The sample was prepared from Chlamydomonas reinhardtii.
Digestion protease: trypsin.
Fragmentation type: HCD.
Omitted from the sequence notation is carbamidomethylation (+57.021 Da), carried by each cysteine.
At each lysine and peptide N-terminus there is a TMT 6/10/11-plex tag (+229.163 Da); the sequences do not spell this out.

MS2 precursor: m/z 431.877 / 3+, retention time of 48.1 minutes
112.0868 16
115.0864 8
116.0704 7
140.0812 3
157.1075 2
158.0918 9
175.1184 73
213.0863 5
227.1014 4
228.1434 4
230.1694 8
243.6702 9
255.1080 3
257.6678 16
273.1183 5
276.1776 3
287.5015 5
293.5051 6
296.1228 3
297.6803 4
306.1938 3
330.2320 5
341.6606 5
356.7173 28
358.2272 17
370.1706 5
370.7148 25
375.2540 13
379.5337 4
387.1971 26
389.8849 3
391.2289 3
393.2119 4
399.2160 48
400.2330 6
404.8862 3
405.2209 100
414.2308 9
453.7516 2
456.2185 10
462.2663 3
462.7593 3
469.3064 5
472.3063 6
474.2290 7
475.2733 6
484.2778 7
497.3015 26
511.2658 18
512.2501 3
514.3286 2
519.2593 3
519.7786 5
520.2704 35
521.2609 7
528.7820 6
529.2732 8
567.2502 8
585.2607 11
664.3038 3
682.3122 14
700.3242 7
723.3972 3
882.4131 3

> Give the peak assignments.
175.1184 y1 +R | 387.1971 y3 +PD | 358.2272 b1 +Q | 514.3286 b2 +R | 257.6678 b2^2 | 306.1938 b3^2 +P | 370.7148 b4^2 +E | 157.1075 y1-18 | 158.0918 y1-17 | 273.1183 y2-17 | 370.1706 y3-17 | 456.2185 y4-98 | 585.2607 y5-98 | 682.3122 y6-98 | 341.6606 y6-98^2 | 497.3015 b2-17 | 297.6803 b3-17^2 | 723.3972 b4-17 | 405.2209 b5-98^2 | 453.7516 b6-98^2 | 511.2658 b7-98^2 | 330.2320 a1 | 399.2160 prec-98^3 | 213.0863 internal PD | 227.1014 internal PE | 112.0868 imm. R-17 | 230.1694 intact tag

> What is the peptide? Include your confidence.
{"QRPES(+79.97)PDR": 0.99}

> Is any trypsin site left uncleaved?
None were missed.

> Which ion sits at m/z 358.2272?
m/z 358.2272 = b1; the first residue (Q), charge 1+.

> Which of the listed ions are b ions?
b1, b2, b3 and b4.